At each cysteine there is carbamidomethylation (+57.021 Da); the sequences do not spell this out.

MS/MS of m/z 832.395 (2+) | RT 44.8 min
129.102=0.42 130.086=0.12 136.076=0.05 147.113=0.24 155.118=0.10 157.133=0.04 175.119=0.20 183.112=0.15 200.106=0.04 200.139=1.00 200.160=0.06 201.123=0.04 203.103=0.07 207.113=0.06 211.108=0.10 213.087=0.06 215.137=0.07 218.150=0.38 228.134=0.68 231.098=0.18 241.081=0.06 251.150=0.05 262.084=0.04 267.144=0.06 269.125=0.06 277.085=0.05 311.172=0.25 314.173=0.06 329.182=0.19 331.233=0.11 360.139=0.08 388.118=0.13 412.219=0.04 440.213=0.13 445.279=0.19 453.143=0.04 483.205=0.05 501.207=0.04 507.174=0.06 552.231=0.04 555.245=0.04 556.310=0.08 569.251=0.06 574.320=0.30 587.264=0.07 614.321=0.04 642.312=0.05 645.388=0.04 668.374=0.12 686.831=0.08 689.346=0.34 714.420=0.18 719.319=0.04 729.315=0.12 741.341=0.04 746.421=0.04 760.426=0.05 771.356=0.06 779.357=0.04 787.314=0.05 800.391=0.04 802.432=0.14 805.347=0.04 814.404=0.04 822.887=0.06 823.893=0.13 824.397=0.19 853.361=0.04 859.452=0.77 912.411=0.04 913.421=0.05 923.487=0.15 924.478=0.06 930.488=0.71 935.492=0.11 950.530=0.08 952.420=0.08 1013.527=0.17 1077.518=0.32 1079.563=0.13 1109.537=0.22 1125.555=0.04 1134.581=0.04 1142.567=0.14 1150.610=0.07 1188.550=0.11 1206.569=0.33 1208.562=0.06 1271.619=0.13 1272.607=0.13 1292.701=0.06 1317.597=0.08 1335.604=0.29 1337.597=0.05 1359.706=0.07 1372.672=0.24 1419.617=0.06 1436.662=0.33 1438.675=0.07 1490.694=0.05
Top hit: NLTEEM(ox)AGLDENIAK
How sure: near certain, 99%
Modified residues: oxidation on M6
Theoretical neutral mass: 1662.7771 Da
Backbone bonds with an ion: 13 of 14
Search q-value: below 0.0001
Precursor neutral mass: 1662.775 Da
Residues the ladder does not order: N1-L2
Peak labels:
129.102	y1-18
130.086	y1-17
147.113	y1
200.139	a2
201.123	y2-17
203.103	internal TE-28
211.108	b2-17
213.087	internal TE-18
215.137	internal LT
218.150	y2
228.134	b2
231.098	internal TE
277.085	internal EM(ox)
311.172	b3-18
329.182	b3
331.233	y3
360.139	internal TEE
440.213	b4-18
445.279	y4
507.174	internal TEEM(ox)
556.310	y5-18
569.251	b5-18
574.320	y5
587.264	b5
689.346	y6
741.341	b7-64
800.391	p-64^2
802.432	y7
805.347	b7
859.452	y8
930.488	y9
1013.527	y10-64
1077.518	y10
1142.567	y11-64
1188.550	y11-18
1206.569	y11
1271.619	y12-64
1317.597	y12-18
1335.604	y12
1436.662	y13

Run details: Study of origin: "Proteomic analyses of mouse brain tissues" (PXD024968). Organism: Mus musculus. Enzymatic digestion was performed using trypsin. Note that the data were acquired on Q Exactive HF with HCD fragmentation.